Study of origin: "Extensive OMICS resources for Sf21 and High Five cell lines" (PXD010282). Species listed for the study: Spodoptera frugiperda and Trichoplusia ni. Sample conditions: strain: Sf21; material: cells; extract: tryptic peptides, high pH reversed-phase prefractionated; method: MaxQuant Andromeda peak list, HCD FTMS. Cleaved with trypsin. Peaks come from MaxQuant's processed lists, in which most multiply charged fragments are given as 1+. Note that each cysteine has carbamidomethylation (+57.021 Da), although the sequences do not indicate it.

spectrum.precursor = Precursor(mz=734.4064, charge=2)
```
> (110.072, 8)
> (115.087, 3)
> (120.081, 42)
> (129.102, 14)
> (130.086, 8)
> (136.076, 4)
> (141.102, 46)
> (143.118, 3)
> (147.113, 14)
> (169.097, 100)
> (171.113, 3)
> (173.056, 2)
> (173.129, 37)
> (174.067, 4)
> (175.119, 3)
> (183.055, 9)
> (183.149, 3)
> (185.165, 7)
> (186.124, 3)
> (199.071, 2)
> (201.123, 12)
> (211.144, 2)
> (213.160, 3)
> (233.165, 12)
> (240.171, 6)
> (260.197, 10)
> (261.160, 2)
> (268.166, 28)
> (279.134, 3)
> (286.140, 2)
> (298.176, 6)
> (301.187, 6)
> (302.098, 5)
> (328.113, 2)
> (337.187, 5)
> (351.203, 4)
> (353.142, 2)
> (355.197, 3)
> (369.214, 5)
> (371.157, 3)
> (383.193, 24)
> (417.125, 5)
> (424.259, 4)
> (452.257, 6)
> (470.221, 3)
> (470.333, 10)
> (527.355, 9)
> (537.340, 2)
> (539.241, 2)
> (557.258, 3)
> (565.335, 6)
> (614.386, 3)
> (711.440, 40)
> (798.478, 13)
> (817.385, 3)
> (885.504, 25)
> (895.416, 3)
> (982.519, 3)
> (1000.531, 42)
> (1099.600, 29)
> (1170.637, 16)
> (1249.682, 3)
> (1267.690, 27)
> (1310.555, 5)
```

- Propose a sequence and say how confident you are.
  SLPAVDSSPSGPILK
Estimated confidence: very high, 99%

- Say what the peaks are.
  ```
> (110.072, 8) [unassigned]
> (115.087, 3) [unassigned]
> (120.081, 42) [unassigned]
> (129.102, 14) [y1-H2O]
> (130.086, 8) [y1-NH3]
> (136.076, 4) [unassigned]
> (141.102, 46) [internal PA-CO]
> (143.118, 3) [internal AV-CO]
> (147.113, 14) [y1]
> (169.097, 100) [internal PA]
> (171.113, 3) [internal AV]
> (173.056, 2) [unassigned]
> (173.129, 37) [a2]
> (174.067, 4) [unassigned]
> (175.119, 3) [unassigned]
> (183.055, 9) [unassigned]
> (183.149, 3) [internal LP-CO]
> (185.165, 7) [unassigned]
> (186.124, 3) [unassigned]
> (199.071, 2) [unassigned]
> (201.123, 12) [b2]
> (211.144, 2) [internal LP]
> (213.160, 3) [unassigned]
> (233.165, 12) [unassigned]
> (240.171, 6) [unassigned]
> (260.197, 10) [y2]
> (261.160, 2) [unassigned]
> (268.166, 28) [internal PAV]
> (279.134, 3) [unassigned]
> (286.140, 2) [internal AVD]
> (298.176, 6) [b3]
> (301.187, 6) [unassigned]
> (302.098, 5) [unassigned]
> (328.113, 2) [unassigned]
> (337.187, 5) [unassigned]
> (351.203, 4) [b4-H2O]
> (353.142, 2) [unassigned]
> (355.197, 3) [internal SGPI]
> (369.214, 5) [b4]
> (371.157, 3) [unassigned]
> (383.193, 24) [internal PAVD]
> (417.125, 5) [unassigned]
> (424.259, 4) [unassigned]
> (452.257, 6) [unassigned]
> (470.221, 3) [internal PAVDS]
> (470.333, 10) [y4]
> (527.355, 9) [y5]
> (537.340, 2) [unassigned]
> (539.241, 2) [unassigned]
> (557.258, 3) [internal PAVDSS]
> (565.335, 6) [internal PSGPIL]
> (614.386, 3) [y6]
> (711.440, 40) [y7]
> (798.478, 13) [y8]
> (817.385, 3) [unassigned]
> (885.504, 25) [y9]
> (895.416, 3) [unassigned]
> (982.519, 3) [y10-H2O]
> (1000.531, 42) [y10]
> (1099.600, 29) [y11]
> (1170.637, 16) [y12]
> (1249.682, 3) [y13-H2O]
> (1267.690, 27) [y13]
> (1310.555, 5) [unassigned]
```

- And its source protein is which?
  Telomere-associated protein RIF1 (LOC118266703, A0A9R0D0H2, Spodoptera frugiperda), residues 1892 to 1906 (not unique: other genes encoding it, 1).

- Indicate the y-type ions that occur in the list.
  y1, y2, y4, y5, y6, y7, y8, y9, y10, y11, y12 and y13.

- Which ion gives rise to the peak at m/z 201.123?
  The ion b2 accounts for m/z 201.123: the first 2 residues (SL), charge 1+.